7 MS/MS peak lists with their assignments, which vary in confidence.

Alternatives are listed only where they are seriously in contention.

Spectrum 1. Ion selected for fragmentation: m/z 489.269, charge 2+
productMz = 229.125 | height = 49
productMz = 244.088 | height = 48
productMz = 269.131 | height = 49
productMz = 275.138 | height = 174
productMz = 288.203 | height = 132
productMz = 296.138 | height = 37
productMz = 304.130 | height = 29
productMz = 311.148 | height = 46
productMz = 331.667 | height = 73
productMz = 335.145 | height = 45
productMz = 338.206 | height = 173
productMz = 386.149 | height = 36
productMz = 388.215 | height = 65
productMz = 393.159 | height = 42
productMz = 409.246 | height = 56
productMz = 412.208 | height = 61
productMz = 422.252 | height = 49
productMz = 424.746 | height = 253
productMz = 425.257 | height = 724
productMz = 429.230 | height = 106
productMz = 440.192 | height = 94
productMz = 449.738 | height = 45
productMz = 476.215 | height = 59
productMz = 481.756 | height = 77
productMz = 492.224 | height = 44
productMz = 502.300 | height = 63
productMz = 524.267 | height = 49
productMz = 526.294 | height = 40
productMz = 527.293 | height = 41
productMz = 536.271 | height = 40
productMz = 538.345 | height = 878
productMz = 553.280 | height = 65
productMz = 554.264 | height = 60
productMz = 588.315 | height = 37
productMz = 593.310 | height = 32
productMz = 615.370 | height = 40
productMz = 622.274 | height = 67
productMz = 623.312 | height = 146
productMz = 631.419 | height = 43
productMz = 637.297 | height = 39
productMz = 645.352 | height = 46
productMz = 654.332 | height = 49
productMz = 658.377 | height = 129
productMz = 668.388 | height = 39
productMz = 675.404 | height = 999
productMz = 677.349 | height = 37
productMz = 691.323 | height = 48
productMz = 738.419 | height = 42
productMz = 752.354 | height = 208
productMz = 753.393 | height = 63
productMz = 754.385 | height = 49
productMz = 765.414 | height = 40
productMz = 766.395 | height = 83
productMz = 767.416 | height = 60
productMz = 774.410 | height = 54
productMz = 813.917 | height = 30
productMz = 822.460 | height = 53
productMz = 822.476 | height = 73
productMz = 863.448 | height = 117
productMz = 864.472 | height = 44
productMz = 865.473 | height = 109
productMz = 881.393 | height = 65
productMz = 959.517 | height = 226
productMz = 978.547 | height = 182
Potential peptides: {"[Delta:H(2)C(2)]-EFHLHLR": 0.70}
Measured neutral mass: 976.523 Da
Peak annotations: 275.138 a2, 288.203 y2, 338.206 y5²⁺, 425.257 y3, 440.192 b3, 538.345 y4, 553.280 b4, 658.377 y5-NH3, 675.404 y5, 822.476 y6

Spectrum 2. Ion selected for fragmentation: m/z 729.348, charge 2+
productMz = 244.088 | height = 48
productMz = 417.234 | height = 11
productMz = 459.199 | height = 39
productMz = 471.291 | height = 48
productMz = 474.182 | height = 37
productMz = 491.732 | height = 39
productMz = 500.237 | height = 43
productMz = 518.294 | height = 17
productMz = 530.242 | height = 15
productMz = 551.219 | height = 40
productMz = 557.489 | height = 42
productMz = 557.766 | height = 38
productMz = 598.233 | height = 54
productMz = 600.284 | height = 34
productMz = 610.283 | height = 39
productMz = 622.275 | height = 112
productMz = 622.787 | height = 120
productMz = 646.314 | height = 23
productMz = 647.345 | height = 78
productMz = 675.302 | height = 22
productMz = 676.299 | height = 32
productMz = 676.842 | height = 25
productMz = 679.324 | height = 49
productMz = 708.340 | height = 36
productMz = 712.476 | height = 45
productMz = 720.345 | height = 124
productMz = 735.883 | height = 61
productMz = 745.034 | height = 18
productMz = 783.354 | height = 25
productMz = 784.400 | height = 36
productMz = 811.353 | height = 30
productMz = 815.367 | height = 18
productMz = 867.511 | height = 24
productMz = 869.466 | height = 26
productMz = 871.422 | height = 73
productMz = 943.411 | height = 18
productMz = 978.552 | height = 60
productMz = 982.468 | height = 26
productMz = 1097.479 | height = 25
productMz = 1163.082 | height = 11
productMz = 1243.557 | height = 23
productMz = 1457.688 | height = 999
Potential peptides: {"TLEN[Deamidated]QSHETLER": 0.80, "TLENQ[Deamidated]SHETLER": 0.15}
Species: Homo sapiens
Measured neutral mass: 1456.681 Da
Peak annotations for the leading candidate: 491.732 y8-NH3²⁺, 500.237 y8²⁺, 518.294 y4, 557.766 y9²⁺, 622.275 y10²⁺, 647.345 y5, 720.345 prec-H2O²⁺, 784.400 y6, 811.353 b7, 871.422 y7, 982.468 y8-NH3, 1097.479 y9-NH3, 1243.557 y10, 1457.688 prec

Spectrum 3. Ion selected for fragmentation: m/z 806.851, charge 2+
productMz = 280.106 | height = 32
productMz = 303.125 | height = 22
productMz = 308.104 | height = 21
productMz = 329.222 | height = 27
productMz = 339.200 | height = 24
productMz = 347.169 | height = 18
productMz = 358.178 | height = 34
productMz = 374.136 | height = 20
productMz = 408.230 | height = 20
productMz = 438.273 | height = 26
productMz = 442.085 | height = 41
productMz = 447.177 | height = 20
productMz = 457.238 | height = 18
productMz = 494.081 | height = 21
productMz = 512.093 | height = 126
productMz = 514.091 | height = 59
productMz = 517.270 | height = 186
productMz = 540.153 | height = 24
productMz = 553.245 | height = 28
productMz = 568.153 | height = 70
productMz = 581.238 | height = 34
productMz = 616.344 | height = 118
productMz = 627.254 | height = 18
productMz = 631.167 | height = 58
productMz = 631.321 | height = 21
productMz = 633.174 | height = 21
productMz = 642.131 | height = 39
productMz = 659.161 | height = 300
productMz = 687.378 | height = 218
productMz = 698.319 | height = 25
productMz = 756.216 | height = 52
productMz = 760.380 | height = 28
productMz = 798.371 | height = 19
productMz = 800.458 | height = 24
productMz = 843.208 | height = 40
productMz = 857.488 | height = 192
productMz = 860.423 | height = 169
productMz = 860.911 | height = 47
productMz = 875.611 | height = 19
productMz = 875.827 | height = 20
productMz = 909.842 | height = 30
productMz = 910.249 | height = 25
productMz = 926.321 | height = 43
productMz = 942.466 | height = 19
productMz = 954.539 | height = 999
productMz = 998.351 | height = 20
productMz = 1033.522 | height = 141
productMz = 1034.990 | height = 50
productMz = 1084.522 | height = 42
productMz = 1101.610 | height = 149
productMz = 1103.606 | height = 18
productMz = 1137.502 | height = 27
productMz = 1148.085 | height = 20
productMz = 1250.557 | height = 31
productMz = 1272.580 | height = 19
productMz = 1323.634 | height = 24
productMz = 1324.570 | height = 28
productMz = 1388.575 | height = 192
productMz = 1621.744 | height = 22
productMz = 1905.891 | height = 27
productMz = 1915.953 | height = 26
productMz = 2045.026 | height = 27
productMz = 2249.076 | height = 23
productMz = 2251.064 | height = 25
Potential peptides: {"C[Cysteinyl]EC[Carbamidomethyl]FPGLAVGLDGR": 0.90}
Modified residues: cysteinylation on C1 and carbamidomethylation on C3
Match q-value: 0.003
Species: Homo sapiens
Measured neutral mass: 1611.687 Da
Peak annotations: 308.104 C[Carbamidomethyl]F internal, 339.200 PGLA internal, 347.169 y3, 438.273 PGLAV internal, 494.081 b3-H2O, 512.093 b3, 517.270 y5, 616.344 y6, 631.167 a4, 631.321 y12²⁺, 659.161 b4, 687.378 y7, 756.216 b5, 800.458 y8, 857.488 y9, 926.321 b7, 954.539 y10, 1101.610 y11

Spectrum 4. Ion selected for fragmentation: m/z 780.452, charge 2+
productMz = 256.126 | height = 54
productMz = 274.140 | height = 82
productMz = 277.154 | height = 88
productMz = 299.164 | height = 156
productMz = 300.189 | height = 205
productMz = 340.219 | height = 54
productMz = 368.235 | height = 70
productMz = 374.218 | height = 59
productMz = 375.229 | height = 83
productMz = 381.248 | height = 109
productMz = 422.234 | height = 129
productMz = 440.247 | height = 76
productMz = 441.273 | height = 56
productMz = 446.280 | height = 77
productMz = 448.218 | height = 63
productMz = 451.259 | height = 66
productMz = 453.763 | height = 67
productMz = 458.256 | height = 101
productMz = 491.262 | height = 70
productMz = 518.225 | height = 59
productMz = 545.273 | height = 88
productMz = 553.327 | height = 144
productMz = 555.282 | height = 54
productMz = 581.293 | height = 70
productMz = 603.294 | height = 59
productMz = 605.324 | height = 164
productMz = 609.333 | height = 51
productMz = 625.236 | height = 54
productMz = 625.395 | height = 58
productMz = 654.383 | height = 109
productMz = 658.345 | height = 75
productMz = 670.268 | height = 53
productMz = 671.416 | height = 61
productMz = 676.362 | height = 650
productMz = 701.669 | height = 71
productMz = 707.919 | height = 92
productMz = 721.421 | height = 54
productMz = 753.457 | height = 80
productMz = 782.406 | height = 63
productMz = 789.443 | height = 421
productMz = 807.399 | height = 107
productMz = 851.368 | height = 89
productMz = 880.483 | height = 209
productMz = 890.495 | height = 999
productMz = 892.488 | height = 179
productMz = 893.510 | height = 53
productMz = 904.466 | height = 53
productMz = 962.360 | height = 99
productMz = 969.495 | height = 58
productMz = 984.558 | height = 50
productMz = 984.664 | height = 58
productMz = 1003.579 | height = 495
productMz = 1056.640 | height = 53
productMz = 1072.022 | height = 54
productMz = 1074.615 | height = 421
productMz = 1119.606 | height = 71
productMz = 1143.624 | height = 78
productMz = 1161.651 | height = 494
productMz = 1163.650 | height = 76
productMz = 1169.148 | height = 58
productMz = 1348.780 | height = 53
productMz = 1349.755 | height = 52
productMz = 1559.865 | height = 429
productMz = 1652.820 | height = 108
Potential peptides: {"LVSVSALTLATETVR": 0.99}
Modified residues: none
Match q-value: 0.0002
Species: Homo sapiens
Measured neutral mass: 1558.889 Da
Peak annotations: 274.140 SVS internal, 300.189 b3, 375.229 y3, 381.248 b4-H2O, 605.324 y5, 658.345 y6-H2O, 676.362 y6, 753.457 b8-H2O, 789.443 y7, 890.495 y8, 1003.579 y9, 1056.640 b11, 1074.615 y10, 1143.624 y11-H2O, 1161.651 y11

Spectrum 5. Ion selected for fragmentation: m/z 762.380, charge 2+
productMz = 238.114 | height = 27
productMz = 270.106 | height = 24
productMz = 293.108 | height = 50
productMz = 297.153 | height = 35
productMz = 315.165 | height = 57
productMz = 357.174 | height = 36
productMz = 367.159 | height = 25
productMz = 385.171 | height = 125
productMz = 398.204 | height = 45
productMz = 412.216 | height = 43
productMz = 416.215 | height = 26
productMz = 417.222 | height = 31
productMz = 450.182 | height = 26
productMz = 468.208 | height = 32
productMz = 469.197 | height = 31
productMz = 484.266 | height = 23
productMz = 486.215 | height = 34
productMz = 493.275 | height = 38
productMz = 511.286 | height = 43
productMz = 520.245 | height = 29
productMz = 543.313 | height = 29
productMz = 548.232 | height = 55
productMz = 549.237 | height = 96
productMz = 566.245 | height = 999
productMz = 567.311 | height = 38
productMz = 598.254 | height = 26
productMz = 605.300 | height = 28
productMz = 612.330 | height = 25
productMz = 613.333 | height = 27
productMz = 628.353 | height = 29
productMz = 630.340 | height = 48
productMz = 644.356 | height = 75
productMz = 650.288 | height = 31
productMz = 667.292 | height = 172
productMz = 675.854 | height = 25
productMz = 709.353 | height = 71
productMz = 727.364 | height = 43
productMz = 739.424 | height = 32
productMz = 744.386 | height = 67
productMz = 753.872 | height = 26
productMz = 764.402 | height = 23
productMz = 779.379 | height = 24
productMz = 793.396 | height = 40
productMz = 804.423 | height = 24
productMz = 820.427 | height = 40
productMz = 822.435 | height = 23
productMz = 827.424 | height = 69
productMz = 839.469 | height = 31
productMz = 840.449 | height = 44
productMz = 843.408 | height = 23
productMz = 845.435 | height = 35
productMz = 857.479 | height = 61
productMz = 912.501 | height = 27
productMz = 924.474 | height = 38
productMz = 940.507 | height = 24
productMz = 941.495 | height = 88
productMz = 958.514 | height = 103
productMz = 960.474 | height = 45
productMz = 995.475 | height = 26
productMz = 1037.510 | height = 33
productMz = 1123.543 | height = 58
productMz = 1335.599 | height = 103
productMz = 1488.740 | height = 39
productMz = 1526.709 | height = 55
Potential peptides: {"NSITLTNLTPGTEY": 0.99}
Modified residues: none
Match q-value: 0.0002
Species: Homo sapiens
Measured neutral mass: 1522.745 Da
Peak annotations: 293.108 y2-H2O, 297.153 b3-H2O, 315.165 b3, 357.174 TPGT internal, 385.171 PGTE internal, 398.204 b4-H2O, 416.215 b4, 469.197 y4, 511.286 b5-H2O, 548.232 y5-H2O, 566.245 y5, 612.330 b6-H2O, 630.340 b6, 667.292 y6, 727.364 b7-NH3, 744.386 b7, 753.872 prec-NH3²⁺, 839.469 b8-H2O, 840.449 b8-NH3, 857.479 b8, 940.507 b9-H2O, 941.495 b9-NH3, 958.514 b9, 995.475 y9

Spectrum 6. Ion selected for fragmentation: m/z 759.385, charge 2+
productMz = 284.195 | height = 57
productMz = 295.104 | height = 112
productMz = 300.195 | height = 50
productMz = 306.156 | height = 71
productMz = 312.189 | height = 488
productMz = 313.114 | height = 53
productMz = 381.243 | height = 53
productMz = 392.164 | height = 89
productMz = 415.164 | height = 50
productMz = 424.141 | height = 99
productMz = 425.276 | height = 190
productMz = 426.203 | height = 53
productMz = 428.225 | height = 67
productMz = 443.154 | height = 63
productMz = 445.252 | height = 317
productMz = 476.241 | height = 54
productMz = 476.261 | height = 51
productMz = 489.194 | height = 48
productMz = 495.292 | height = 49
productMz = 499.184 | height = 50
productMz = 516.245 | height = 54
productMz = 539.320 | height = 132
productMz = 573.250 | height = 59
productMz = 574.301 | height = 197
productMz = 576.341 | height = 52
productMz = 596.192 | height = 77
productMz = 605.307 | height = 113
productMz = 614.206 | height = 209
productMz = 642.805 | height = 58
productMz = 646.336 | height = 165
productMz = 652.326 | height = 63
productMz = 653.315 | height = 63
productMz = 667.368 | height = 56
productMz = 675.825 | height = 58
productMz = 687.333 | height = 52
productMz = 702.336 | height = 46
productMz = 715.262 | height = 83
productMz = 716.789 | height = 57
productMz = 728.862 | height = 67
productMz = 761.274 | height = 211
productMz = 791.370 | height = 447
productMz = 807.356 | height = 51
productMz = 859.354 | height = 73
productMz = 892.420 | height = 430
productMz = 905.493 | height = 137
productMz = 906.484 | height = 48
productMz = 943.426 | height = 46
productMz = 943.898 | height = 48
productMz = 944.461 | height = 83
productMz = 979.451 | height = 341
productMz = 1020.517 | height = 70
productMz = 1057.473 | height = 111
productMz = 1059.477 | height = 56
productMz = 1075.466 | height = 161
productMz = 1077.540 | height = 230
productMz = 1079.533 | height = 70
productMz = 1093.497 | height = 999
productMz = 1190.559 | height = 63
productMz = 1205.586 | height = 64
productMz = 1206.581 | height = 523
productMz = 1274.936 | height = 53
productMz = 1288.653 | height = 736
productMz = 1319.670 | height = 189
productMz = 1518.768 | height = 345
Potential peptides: {"[Delta:H(2)C(2)]-TALINSTGEEVAMR": 0.90}
Modified residues: an acetaldehyde adduct on the N-terminus
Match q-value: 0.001
Species: Homo sapiens
Measured neutral mass: 1516.755 Da
Peak annotations: 284.195 a3, 306.156 y2, 312.189 b3, 425.276 b4, 476.261 y4, 539.320 b5, 605.307 y5, 687.333 y13-NH3²⁺, 791.370 y7, 892.420 y8, 979.451 y9, 1093.497 y10, 1206.581 y11, 1319.670 y12

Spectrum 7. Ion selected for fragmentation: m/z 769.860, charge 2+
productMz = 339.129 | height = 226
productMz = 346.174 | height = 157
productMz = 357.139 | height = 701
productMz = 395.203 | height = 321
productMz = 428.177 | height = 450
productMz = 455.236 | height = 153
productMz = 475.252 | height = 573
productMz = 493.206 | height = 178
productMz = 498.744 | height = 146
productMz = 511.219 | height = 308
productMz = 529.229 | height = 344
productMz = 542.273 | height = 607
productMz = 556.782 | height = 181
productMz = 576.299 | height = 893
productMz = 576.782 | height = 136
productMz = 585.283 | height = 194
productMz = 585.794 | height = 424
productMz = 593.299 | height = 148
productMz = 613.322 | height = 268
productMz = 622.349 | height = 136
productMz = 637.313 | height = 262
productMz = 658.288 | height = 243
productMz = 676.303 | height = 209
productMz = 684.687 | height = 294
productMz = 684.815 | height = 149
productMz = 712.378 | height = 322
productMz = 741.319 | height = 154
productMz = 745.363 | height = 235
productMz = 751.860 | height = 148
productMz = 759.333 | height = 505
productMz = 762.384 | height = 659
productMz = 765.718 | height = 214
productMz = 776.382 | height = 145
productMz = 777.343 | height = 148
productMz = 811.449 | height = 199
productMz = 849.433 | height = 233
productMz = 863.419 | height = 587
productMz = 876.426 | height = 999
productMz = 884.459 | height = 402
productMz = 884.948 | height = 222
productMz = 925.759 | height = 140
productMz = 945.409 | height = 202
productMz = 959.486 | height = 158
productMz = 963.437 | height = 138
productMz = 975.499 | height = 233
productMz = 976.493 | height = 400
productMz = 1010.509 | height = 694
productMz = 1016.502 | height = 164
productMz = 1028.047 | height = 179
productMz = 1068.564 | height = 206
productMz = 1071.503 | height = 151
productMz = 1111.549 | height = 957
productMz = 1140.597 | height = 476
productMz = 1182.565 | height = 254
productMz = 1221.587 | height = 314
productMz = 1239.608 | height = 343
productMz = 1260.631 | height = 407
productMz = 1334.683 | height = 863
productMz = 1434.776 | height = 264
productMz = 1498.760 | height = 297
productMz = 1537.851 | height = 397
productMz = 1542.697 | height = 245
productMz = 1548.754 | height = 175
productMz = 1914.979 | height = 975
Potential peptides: {"[Delta:H(2)C(2)]-DASGATFTWTPSSGK": 0.65}
Measured neutral mass: 1537.705 Da
Peak annotations: 339.129 b4-H2O, 357.139 b4, 428.177 b5, 475.252 y5, 511.219 b6-H2O, 529.229 b6, 576.299 y6, 658.288 b7-H2O, 676.303 b7, 745.363 y7-NH3, 759.333 b8-H2O, 762.384 y7, 777.343 b8, 863.419 y8, 945.409 b9-H2O, 963.437 b9, 1010.509 y9, 1111.549 y10, 1182.565 y11, 1221.587 y12-H2O, 1239.608 y12

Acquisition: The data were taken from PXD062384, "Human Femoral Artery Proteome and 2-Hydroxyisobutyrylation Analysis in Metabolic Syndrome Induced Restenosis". Species of origin: Homo sapiens. Tissue ground in liquid nitrogen, lysed in Triton X-100 buffer with protease inhibitors, acetone precipitated, trypsin digested, reduced and alkylated, desalted on Strata X SPE; Khib peptide enrichment for the modification analysis; timsTOF Pro LC-MS/MS. Proteins were cut into peptides with trypsin. For these measurements the instrument was timsTOF Pro. Where isotope peaks gave a fragment's charge, it was converted to its singly charged m/z.